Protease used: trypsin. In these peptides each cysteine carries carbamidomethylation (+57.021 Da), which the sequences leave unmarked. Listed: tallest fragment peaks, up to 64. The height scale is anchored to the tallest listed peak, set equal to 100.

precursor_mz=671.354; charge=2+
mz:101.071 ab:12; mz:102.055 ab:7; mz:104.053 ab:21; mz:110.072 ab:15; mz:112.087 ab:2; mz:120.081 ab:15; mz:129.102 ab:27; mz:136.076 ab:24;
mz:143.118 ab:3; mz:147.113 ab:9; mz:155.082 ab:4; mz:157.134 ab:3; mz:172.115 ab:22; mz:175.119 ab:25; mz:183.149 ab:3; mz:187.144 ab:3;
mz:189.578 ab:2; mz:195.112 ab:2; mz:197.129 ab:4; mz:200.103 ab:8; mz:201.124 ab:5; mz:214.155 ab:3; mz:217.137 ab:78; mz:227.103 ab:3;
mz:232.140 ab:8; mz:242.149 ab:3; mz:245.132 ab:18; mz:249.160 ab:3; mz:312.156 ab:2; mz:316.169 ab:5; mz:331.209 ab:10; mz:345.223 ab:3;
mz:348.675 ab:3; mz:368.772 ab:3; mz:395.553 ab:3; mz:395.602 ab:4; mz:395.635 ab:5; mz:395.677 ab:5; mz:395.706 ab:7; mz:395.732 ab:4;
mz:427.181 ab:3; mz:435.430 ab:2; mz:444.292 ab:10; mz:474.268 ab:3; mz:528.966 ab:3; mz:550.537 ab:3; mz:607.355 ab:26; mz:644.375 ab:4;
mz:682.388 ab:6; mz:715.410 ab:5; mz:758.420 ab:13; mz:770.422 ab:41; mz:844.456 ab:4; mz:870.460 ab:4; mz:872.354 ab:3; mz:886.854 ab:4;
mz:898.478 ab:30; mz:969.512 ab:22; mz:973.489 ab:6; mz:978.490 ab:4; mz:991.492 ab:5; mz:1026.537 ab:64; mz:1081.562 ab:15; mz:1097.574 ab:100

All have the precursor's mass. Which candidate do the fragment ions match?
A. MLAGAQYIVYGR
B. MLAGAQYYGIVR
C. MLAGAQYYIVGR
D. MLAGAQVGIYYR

MLAGAQYYIVGR, listed as C. Series b and y, matched ions: 10 for A, 10 for B, 12 for C and 8 for D.

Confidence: high
Fragment assignments:
  175.119 y1
  232.140 y2
  331.209 y3
  444.292 y4
  607.355 y5
  770.422 y6
  898.478 y7
  969.512 y8
  1026.537 y9
  1097.574 y10
  245.132 b2
  316.169 b3
  217.137 a2
  200.103 internal AQ
  242.149 internal LAG
  101.071 Q immonium
  104.053 M immonium
  112.087 R-NH3 immonium
  136.076 Y immonium